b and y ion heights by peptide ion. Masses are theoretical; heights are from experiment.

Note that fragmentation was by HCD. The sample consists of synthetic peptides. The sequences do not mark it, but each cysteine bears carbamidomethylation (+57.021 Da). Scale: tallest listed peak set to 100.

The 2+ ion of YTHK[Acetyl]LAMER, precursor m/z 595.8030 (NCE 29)
```
ion 1027.535: 3 y8
ion 1016.487: 2 b8
ion 926.488: 20 y7
ion 887.444: 2 b7
ion 789.429: 44 y6
ion 756.404: 3 b6
ion 685.367: 3 b5
ion 619.323: 38 y5
ion 572.283: 9 b4
ion 514.271: 26 y8 2+
ion 506.239: 18 y4
ion 463.747: 100 y7 2+
ion 435.202: 7 y3
ion 402.177: 9 b3
ion 304.162: 2 y2
ion 265.118: 4 b2
ion 175.119: 10 y1
```

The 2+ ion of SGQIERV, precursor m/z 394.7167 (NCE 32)
```
ion 701.394: 22 y6
ion 644.373: 26 y5
ion 516.314: 100 y4
ion 403.230: 59 y3
ion 386.203: 5 b4
ion 274.187: 28 y2
ion 273.119: 15 b3
ion 145.061: 36 b2
ion 118.086: 4 y1
```

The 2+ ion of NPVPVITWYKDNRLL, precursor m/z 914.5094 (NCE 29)
```
ion 1616.916: 3 y13
ion 1517.848: 100 y12
ion 1420.795: 4 y11
ion 1321.726: 8 y10
ion 1313.689: 2 b11
ion 1208.642: 15 y9
ion 1107.595: 8 y8
ion 921.515: 7 y7
ion 857.488: 7 y14 2+
ion 808.962: 10 y13 2+
ion 759.427: 47 y12 2+
ion 758.452: 4 y6
ion 721.424: 1 b7
ion 661.367: 4 y10 2+
ion 630.357: 4 y5
ion 620.377: 2 b6
ion 604.825: 1 y9 2+
ion 515.330: 13 y4
ion 507.293: 2 b5
ion 408.224: 2 b4
ion 311.171: 55 b3
ion 212.103: 23 b2
```

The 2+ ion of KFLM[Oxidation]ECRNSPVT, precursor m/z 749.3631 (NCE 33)
```
ion 1369.624: 21 y11
ion 1222.555: 47 y10
ion 1182.539: 16 b9
ion 1109.471: 47 y9
ion 1095.507: 5 b8
ion 962.436: 74 y8
ion 833.393: 74 y7
ion 689.834: 100 b11 2+
ion 673.363: 21 y6
ion 665.333: 16 b5
ion 640.300: 68 b10 2+
ion 611.781: 11 y10 2+
ion 591.773: 68 b9 2+
ion 548.257: 16 b8 2+
ion 536.290: 11 b4
ion 491.236: 11 b7 2+
ion 403.219: 11 y4
ion 389.255: 53 b3
ion 316.187: 84 y3
ion 276.171: 79 b2
ion 219.134: 16 y2
ion 120.066: 26 y1
```

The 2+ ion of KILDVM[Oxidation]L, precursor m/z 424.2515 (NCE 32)
```
ion 716.401: 6 b6
ion 569.366: 100 b5
ion 470.297: 34 b4
ion 378.206: 2 y3
ion 358.704: 2 b6 2+
ion 355.270: 10 b3
ion 279.137: 18 y2
ion 242.186: 5 b2
ion 132.102: 26 y1
```

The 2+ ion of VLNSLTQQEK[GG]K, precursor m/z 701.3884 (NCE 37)
```
ion 1189.617: 44 y9
ion 1075.574: 46 y8
ion 988.542: 23 y7
ion 875.458: 100 y6
ion 774.410: 18 y5
ion 646.352: 29 y4
ion 628.336: 18 b10 2+
ion 518.293: 33 y3
ion 414.235: 18 b4
ion 389.251: 86 y2
ion 327.203: 13 b3
ion 213.160: 58 b2
ion 147.113: 23 y1
```

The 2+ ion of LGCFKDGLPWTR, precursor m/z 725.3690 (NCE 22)
```
ion 1275.619: 8 b11
ion 1119.595: 22 y9
ion 988.492: 6 b9
ion 972.526: 33 y8
ion 891.439: 76 b8
ion 844.431: 81 y7
ion 778.355: 7 b7
ion 729.404: 72 y6
ion 721.334: 57 b6
ion 672.383: 7 y5
ion 668.827: 57 y11 2+
ion 640.316: 56 y10 2+
ion 606.307: 18 b5
ion 560.301: 30 y9 2+
ion 559.299: 100 y4
ion 486.767: 7 y8 2+
ion 478.212: 18 b4
ion 331.143: 43 b3
ion 276.167: 13 y2
ion 175.119: 12 y1
```

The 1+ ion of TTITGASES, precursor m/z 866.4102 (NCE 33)
```
ion 664.315: 23 y7
ion 632.325: 17 b7
ion 551.231: 77 y6
ion 545.293: 34 b6
ion 474.256: 17 b5
ion 450.183: 17 y5
ion 417.234: 85 b4
ion 393.162: 9 y4
ion 322.124: 49 y3
ion 316.187: 60 b3
ion 235.092: 23 y2
ion 203.103: 100 b2
```

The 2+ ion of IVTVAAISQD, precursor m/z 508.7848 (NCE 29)
```
ion 668.434: 11 b7
ion 604.294: 14 y6
ion 555.350: 100 b6
ion 533.257: 10 y5
ion 484.313: 30 b5
ion 462.219: 22 y4
ion 349.135: 96 y3
ion 314.207: 23 b3
ion 262.103: 58 y2
ion 213.160: 70 b2
ion 134.045: 30 y1
```

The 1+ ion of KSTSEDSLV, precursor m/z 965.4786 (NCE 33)
```
ion 848.400: 79 b8
ion 750.352: 5 y7
ion 735.316: 48 b7
ion 648.284: 100 b6
ion 533.257: 47 b5
ion 404.214: 12 b4
ion 317.182: 17 b3
ion 231.170: 3 y2
ion 216.134: 9 b2
```